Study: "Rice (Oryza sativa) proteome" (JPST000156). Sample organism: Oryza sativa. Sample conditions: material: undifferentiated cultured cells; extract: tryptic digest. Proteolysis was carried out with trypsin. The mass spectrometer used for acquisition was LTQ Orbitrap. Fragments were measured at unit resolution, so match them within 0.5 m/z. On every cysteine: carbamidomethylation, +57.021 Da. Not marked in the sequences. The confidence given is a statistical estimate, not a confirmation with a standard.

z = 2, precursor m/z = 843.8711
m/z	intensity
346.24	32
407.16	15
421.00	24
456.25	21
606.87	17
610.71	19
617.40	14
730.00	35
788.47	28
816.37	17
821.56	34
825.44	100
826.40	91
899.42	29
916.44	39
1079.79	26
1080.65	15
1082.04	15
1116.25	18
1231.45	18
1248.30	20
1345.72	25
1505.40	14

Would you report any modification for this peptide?
No modifications to list.

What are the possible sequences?
DLLNDAEQSMMEYK (99%)

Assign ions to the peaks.
y7 (916.44) | y12 2+ (730.00) | b8 (899.42) | y6 (788.47) | y11 (1345.72) | b4 (456.25) | b11 (1248.30) | y10 (1231.45) | y9 (1116.25)

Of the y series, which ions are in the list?
y6, y7, y9, y10, y11 and y12.

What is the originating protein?
Os03g0324800 protein (Os03g0324800, A0A8J8Y1X1), residues 99 to 112.